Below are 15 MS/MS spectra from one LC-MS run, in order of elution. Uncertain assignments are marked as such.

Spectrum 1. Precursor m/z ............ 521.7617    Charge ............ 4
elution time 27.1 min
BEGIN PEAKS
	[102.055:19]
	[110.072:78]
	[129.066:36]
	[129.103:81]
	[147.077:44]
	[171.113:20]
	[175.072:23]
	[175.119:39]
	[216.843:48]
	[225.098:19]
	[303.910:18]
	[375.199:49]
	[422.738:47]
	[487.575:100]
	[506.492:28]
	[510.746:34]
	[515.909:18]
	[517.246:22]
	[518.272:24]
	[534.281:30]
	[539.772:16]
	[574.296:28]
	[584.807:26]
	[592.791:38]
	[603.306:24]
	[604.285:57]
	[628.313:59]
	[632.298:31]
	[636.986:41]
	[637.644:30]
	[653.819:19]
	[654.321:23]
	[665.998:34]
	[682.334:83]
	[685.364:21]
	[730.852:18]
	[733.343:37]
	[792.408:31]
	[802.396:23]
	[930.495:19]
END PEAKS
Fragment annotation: y1 +R 175.119; y3 +AE 375.199; y7 802.396; y8 +K 930.495; y9++ +H 534.281; y10++ +T 584.807; y14++ 792.408; y15+++ +H 574.296; y16+++ +S 603.306; y17+++ +T 636.986; y18+++ +S 665.998; b2 +SS 175.072; b12-H2O++ 632.298; a2 147.077; precursor-NH3++++ 517.246; E immonium 102.055; H immonium 110.072
Proposed sequence: SSTSHSQSLTHKDQAIAER with an M+1 precursor (99%)
Elemental formula: C84H139N29O33 | Calculated monoisotopic mass: 2082.0090 Da | Cleavages seen: 11 of 18 | Source protein: Abscission/NoCut checkpoint regulator (Zfyve19, Q9DAZ9)

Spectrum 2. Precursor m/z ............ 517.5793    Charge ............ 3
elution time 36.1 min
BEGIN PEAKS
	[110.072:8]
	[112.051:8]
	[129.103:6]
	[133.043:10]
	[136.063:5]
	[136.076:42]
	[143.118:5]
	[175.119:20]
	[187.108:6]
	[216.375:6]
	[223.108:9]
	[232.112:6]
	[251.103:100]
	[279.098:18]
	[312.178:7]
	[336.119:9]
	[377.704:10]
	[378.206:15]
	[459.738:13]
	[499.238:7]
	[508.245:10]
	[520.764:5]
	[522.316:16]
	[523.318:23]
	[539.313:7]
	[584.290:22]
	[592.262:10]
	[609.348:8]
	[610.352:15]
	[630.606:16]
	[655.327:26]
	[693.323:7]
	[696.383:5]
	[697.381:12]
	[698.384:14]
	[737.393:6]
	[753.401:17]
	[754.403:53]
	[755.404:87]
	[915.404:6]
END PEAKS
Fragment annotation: y1 +R 175.119; y2 +H 312.178; y5 +GSQ 584.290; y6 +A 655.327; y7 +V 754.403; y7++ 377.704; y10++ +ATN 520.764; b2 +YS 251.103; a2 223.108; H immonium 110.072; C(cam) immonium 133.043; Y immonium 136.076; y7++ 13C 378.206; y7 13C 755.404
Proposed sequence: YSC[+57.0215]VATNVAGSQHR with an M+1 precursor (99%)
Elemental formula: C63H100N22O22S | Calculated monoisotopic mass: 1548.7103 Da | Cleavages seen: 7 of 13 | Source protein: Hemicentin-2 (Hmcn2, A2AJ76)

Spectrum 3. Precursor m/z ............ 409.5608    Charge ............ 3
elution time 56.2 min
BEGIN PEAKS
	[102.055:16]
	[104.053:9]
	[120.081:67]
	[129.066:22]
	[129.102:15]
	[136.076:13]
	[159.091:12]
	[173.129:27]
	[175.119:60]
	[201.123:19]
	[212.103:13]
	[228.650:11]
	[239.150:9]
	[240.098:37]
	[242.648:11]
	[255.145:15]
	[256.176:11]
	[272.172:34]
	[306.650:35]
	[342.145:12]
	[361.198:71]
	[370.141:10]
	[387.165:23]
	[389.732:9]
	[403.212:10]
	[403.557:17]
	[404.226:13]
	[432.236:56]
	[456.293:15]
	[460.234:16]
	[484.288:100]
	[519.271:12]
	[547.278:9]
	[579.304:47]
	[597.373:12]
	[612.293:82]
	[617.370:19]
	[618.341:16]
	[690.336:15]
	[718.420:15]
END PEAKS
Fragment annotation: y1 +R 175.119; y2 +P 272.172; y3 +M 403.212; y4 +G 460.234; b2 +VR 256.176; b4 +VE 484.288; b4++ 242.648; b5 +L 597.373; y2-NH3 255.145; y6-H2O 612.293; y6-H2O++ 306.650; b2-NH3 239.150; b2-NH3++ 120.081; b8-NH3++ 404.226; a4 456.293; precursor-H2O+++ 403.557; internal-LS-CO 173.129; internal-LS 201.123; E immonium 102.055; M immonium 104.053
Proposed sequence: VRVELST[-18.0106]GMPR (60%); else VRVELS[-18.0106]TGMPR (30%)
The doubt is over which residue is modified.
Source protein: Serine/arginine-rich splicing factor 7 (Srsf7, Q8BL97)

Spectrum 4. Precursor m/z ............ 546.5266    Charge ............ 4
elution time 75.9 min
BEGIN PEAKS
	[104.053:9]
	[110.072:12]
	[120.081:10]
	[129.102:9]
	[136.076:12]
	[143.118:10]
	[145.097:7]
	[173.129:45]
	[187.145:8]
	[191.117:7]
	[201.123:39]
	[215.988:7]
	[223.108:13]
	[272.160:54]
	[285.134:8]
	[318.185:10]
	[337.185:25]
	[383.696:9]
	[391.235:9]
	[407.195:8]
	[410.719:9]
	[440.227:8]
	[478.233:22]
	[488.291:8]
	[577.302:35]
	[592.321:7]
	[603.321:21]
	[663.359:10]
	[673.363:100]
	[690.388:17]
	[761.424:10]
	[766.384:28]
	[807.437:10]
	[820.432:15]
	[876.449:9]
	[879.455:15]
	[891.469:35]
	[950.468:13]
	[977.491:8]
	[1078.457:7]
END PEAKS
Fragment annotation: y4 488.291; y5 +N[+0.9840] 603.321; y6 +Y 766.384; y6++ 383.696; a2 187.145; M immonium 104.053; F immonium 120.081; Y immonium 136.076
Proposed sequence: ITFRPDSADGMLLYN[+0.9840]GQKR (60%); else something unlisted (40%)

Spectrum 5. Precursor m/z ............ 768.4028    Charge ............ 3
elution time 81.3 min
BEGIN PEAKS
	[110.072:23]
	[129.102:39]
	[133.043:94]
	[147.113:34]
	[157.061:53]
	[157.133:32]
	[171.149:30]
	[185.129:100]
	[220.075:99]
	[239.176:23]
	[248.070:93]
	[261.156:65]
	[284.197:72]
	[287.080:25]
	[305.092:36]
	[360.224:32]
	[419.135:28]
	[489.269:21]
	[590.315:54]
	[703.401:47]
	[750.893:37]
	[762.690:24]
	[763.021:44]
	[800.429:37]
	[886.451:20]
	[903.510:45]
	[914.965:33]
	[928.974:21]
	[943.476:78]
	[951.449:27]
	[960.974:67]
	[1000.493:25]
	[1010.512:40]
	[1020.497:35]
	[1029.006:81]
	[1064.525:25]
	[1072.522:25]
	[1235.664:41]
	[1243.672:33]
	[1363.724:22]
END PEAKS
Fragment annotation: y1 +K 147.113; y11 1243.672; y18++ 960.974; y19++ +V 1010.512; b2 +LA 185.129; b3 +V 284.197; y1-H2O 129.102; y18-CH4SO++ 928.974; a2 157.133; H immonium 110.072
Proposed sequence: LAVVN[+0.9840]GAM[+15.9949]VSTPHYSSGLLIEK (55%); else something unlisted (45%)

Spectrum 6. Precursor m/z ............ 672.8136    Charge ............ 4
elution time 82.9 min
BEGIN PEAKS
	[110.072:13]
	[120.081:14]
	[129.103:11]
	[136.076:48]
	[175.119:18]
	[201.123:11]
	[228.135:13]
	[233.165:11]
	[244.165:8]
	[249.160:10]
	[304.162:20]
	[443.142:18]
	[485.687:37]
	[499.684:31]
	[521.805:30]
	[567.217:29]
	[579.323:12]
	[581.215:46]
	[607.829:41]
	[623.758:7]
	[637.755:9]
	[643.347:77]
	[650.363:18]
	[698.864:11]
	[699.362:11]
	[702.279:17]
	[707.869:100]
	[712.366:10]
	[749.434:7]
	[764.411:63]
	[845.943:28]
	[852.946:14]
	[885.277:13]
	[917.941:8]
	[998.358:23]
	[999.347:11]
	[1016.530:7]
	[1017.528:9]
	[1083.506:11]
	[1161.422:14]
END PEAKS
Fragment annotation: y1 +R 175.119; y2 +E 304.162; y8++ 521.805; y9++ +D 579.323; y10++ +G 607.829; y11++ +A 643.347; y12++ +E 707.869; y13++ +L 764.411; y14++ +Y 845.943; y18+++ 712.366; b7 885.277; b7++ 443.142; b8 +L 998.358; b8++ 499.684; b9 +Y 1161.422; b9++ 581.215; b10++ +L 637.755; b11++ +E 702.279; y12-H2O++ 698.864; H immonium 110.072; Y immonium 136.076; y12-H2O++ 13C 699.362
Proposed sequence: C[+39.9949]SC[+57.0215]YHHGLYLEAGDVILRQEER (70%); else something unlisted (30%)

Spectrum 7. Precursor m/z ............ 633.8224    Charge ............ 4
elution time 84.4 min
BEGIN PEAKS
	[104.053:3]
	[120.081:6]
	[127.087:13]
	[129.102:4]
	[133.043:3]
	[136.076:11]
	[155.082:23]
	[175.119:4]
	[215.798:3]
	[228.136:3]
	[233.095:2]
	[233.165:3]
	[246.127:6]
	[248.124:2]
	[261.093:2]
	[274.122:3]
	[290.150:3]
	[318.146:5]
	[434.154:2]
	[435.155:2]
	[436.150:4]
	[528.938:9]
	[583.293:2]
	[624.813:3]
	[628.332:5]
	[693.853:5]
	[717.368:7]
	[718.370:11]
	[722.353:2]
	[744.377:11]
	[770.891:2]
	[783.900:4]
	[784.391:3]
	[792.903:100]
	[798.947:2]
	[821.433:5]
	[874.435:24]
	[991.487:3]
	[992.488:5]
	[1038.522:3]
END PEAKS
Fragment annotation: none made
Proposed sequence: unassigned

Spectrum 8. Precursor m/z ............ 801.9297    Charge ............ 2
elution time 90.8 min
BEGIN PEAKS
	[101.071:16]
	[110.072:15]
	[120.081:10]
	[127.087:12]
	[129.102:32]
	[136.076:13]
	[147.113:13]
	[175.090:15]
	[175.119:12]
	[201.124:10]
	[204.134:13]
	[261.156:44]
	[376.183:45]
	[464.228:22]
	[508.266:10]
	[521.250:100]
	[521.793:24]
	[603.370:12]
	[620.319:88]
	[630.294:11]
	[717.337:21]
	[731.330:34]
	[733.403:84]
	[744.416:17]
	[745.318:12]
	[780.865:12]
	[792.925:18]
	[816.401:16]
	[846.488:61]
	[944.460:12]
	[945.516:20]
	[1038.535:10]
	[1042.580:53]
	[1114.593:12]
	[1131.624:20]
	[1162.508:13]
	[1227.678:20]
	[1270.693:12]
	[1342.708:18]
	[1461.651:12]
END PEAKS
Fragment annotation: y1 +K 147.113; y2 +G 204.134; y3 +G 261.156; y4 +N[+0.9840] 376.183; y14++ 744.416; b10 1114.593; b11 +L 1227.678; b12 +N[+0.9840] 1342.708; y1-H2O 129.102; precursor-H2O++ 792.925
Proposed sequence: DRLLLATMEALN[+0.9840]GGK (85%); else something unlisted (15%)
Elemental formula: C68H119N19O23S | Calculated monoisotopic mass: 1601.8447 Da | Cleavages seen: 6 of 14 | Source protein: Aldehyde dehydrogenase 1A1 (Aldh1a1, P24549)

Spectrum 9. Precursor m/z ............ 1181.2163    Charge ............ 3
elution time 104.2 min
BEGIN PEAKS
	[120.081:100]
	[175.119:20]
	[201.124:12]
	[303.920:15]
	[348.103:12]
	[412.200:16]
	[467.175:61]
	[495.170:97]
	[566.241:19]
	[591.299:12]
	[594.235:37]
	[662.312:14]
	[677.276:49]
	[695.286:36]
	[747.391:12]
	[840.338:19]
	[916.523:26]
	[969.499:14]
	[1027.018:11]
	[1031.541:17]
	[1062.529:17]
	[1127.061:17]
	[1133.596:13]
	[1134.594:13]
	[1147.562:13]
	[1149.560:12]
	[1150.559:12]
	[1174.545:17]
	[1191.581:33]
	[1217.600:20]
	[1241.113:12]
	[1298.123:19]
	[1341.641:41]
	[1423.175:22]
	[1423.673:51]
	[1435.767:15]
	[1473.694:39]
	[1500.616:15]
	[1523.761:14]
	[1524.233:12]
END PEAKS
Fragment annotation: y5 591.299; y7 +GV 747.391; y11 1031.541; y13 +AD 1217.600; b13 1500.616; precursor-H2O+++ 1174.545
Proposed sequence: C[+57.0215]KMN[+0.9840]EDTGTDYLAPWQLAQVADGGGIGVVEESK with an M+2 precursor (55%); else something unlisted (45%)

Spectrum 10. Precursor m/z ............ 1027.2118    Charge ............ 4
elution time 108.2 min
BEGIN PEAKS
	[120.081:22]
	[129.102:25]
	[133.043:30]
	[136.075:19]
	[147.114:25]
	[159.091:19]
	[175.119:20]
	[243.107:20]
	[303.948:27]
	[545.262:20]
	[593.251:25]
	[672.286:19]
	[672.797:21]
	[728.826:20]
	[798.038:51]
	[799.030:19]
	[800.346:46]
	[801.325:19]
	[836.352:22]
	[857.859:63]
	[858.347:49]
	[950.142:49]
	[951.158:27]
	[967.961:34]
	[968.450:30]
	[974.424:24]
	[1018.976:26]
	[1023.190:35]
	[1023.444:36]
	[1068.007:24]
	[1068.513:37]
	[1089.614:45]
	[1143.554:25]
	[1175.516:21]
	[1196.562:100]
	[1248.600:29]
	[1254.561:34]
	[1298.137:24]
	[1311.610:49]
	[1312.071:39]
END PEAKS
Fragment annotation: y1 +K 147.114; y9 1143.554; y16++ 967.961; y18++ +SL 1068.007; y20++ +PC[+57.0215] 1196.562; y20+++ 798.038; b2 +[+43.0058]-AQ 243.107; b10++ 593.251; b13++ +WLD 800.346; b14++ +D 857.859; y1-H2O 129.102; C(cam) immonium 133.043; Y immonium 136.075; W immonium 159.091; y18++ 13C 1068.513
Proposed sequence: [+43.0058]-AQSSC[+57.0215]HDKLDWLDDPC[+57.0215]SLNIESANYAEHWC[+57.0215]SLLK (30%); else something unlisted (70%)

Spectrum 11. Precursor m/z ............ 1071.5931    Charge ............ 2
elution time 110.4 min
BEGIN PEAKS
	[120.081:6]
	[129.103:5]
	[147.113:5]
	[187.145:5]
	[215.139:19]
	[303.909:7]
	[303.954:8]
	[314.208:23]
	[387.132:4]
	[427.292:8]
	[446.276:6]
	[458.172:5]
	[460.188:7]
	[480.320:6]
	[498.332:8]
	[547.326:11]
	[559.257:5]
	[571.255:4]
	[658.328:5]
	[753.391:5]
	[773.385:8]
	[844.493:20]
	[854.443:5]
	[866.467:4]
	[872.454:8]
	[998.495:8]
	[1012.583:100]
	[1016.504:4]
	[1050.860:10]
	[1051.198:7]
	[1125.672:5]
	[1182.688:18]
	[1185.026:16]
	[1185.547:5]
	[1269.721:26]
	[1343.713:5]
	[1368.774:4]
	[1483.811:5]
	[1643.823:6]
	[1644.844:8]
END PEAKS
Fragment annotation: y1 +K 147.113; y3 +WL 446.276; y4 +T 547.326; y7 +PTV 844.493; y9 +PA 1012.583; y10 +I 1125.672; y11 +G 1182.688; y12 +S 1269.721; y14 +DV 1483.811; b2 +TL 215.139; b3 +V 314.208; b4 +L 427.292; b5 +A 498.332; b7 +C[+57.0215]D 773.385; b8 +V 872.454; b10 +SG 1016.504; y1-H2O 129.103; b5-H2O 480.320; b8-H2O 854.443; b10-H2O 998.495; a2 187.145; internal-LAC[+57.0215]D 460.188
Proposed sequence: TLVLAC[+57.0215]DVSGIPAPTVTWLK with an M+1 precursor (99%)
Elemental formula: C98H161N23O28S | Calculated monoisotopic mass: 2140.1602 Da | Cleavages seen: 14 of 19 | Source protein: Hemicentin-2 (Hmcn2, A2AJ76)

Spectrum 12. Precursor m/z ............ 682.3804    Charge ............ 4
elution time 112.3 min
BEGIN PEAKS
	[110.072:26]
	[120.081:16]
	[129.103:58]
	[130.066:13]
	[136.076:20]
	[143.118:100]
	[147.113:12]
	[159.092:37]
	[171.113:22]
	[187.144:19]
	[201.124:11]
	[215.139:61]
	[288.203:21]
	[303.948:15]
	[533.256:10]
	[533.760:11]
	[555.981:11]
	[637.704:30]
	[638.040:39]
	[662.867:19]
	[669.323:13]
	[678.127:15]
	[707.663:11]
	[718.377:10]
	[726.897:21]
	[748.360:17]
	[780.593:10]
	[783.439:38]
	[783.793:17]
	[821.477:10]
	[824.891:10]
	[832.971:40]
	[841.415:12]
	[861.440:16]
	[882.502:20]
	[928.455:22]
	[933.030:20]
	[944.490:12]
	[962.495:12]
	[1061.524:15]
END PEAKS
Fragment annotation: y1 +K 147.113; y11++ 662.867; y12++ +Q 726.897; y13++ +I 783.439; y14++ +V 832.971; y15++ +V 882.502; y16++ +T 933.030; b7 748.360; b8 +L 861.440; b9 +T 962.495; y1-H2O 129.103; y12-NH3++ 718.377; b9-H2O 944.490; H immonium 110.072; F immonium 120.081
Proposed sequence: GNTKFEALTVVIQHLLSEREEALK with an M+1 precursor (90%)
Elemental formula: C121H201N33O38 | Calculated monoisotopic mass: 2724.4810 Da | Cleavages seen: 8 of 23 | Source protein: Microtubule-associated tumor suppressor 1 homolog (Mtus1, Q5HZI1)

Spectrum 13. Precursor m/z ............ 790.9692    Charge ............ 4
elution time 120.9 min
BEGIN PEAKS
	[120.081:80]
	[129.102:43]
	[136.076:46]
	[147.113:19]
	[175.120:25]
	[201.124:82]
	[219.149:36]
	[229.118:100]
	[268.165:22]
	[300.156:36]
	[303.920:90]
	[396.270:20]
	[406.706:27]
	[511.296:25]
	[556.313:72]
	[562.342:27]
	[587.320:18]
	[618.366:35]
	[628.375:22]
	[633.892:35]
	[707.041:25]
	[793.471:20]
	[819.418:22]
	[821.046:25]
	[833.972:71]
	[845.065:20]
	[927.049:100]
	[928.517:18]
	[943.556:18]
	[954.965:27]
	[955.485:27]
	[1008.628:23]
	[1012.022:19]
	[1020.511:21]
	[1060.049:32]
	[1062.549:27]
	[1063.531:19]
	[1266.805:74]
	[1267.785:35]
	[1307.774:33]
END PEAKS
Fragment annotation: y1 +R 175.120; y5 628.375; y8 +TTL 943.556; y11++ +PLL 633.892; y14++ +FAT 793.471; y17++ +PGL 927.049; y17+++ 618.366; b2 +DL 229.118; b3 +A 300.156; b13 1307.774; a2 201.124; internal-PGL 268.165; internal-PGLFAT 587.320; F immonium 120.081
Proposed sequence: DLAPTGIRVVTIAPGLFATPLLTTLPEKVR with an M+1 precursor (90%)
Elemental formula: C146H247N37O40 | Calculated monoisotopic mass: 3158.8431 Da | Cleavages seen: 8 of 29 | Source protein: 3-hydroxyacyl-CoA dehydrogenase type-2 (Hsd17b10, O08756)

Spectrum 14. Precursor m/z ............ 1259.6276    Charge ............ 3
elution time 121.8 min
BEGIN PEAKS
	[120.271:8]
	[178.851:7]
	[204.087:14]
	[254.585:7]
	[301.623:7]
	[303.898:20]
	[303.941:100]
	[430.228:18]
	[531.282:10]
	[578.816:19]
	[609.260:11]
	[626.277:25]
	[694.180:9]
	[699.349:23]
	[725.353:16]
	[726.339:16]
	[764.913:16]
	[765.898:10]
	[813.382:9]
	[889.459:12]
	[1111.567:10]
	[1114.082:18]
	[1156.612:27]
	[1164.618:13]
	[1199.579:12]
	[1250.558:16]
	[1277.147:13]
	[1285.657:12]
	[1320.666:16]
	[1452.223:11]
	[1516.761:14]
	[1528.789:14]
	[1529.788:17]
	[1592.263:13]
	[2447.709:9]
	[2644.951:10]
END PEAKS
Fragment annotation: y4 430.228; y5 +T 531.282; y8 +TEK 889.459; y11 +PGI 1156.612; y11++ 578.816; y15 1528.789; y15++ 764.913; y24++ 1285.657; y27++ +YVA 1452.223; y28++ +E 1516.761; y24-NH3++ 1277.147; b6-H2O 626.277; b7-H2O 725.353; b7-NH3 726.339; y15 13C 1529.788
Proposed sequence: EALDNTVEYVAQN[+0.9840]TPAMWLVGPFAPGITEKTPEGK with an M+2 precursor (45%); else EALDNTVEYVAQ[+0.9840]NTPAMWLVGPFAPGITEKTPEGK with an M+2 precursor (10%); else something unlisted (45%)

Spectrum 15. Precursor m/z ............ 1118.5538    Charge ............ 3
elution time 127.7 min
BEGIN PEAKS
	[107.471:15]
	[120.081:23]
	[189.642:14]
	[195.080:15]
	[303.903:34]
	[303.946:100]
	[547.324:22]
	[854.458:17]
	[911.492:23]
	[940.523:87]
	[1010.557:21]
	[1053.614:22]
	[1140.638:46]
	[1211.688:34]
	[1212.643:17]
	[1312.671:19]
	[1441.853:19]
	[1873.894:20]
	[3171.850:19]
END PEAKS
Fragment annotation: y8 940.523; y9 +I 1053.614; y10 +S 1140.638; y11 +A 1211.688; b5 547.324; F immonium 120.081
Proposed sequence: GKYVVC[+57.0215]FDPLDGSSNIDC[+57.0215]LASIGTIFAIYR with an M+2 precursor (55%); else something unlisted (45%)

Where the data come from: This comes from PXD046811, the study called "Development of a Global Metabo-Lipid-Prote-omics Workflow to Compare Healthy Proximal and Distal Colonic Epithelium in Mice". Species of origin: Mus musculus. Recorded for this sample: genotype: wild type; health: healthy. Protein digestion was performed with trypsin. Which instrument and fragmentation? Q Exactive HF-X and HCD.